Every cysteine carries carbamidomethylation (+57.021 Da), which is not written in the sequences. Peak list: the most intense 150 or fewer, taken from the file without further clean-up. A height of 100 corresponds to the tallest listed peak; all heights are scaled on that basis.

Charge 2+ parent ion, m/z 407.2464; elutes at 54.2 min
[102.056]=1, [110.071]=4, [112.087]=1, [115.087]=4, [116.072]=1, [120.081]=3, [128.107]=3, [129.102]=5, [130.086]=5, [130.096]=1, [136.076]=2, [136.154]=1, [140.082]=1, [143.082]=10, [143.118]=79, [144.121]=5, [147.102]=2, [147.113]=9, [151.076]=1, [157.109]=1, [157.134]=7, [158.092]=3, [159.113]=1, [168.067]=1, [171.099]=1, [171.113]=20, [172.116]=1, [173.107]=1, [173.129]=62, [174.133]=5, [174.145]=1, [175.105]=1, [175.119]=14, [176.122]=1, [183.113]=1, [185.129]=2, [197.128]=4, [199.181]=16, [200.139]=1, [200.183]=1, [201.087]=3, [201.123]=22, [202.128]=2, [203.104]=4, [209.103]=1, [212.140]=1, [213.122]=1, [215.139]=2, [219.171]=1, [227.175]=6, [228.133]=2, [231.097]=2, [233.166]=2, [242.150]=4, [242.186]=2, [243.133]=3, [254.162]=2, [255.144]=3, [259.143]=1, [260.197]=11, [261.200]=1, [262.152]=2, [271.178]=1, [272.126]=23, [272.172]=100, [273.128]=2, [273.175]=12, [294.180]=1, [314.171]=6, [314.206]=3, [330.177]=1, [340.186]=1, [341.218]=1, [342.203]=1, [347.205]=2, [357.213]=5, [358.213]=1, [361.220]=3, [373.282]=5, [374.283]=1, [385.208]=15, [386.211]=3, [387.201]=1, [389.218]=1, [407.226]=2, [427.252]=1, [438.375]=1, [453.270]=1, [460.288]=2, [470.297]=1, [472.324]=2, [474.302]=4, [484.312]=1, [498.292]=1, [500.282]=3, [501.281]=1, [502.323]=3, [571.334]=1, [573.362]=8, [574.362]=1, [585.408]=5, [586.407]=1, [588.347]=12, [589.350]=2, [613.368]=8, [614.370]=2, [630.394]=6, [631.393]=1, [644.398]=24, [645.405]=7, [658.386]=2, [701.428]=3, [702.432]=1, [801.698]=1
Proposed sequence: ISLIDPR, 0.90; else SILDLPR, 0.05
Different peptides fit this precursor.
Monoisotopic mass: 812.4756 Da
Precursor mass error: +3.2 ppm
Matched intensity: 38%
Bonds covered: 5 of 6
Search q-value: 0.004
Neutral mass: 812.478 Da
Order not fixed by the main ion series: I1-S2
Assignments for the first candidate: imm(R-NH3) at 112.087, y1-H2O at 157.109, y1-NH3 at 158.092, a2 at 173.129, a2 isotope at 174.133, y1 at 175.119, y1 isotope at 176.122, b2-H2O at 183.113, b2 at 201.123, b2 isotope at 202.128, y2-H2O at 254.162, y2-NH3 at 255.144, y2 at 272.172, y2 isotope at 273.175, b3 at 314.206, LID internal at 342.203, y3 at 387.201, y4 at 500.282, y4 isotope at 501.281, y5 at 613.368, y5 isotope at 614.370

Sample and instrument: This sample is of Chlamydomonas reinhardtii origin. Conditions of this sample: strain: 21gr (CC-1690, mt+); genotype: wild type; material: cilia. The digest was prepared with trypsin. Recorded with HCD fragmentation (instrument: Q Exactive HF).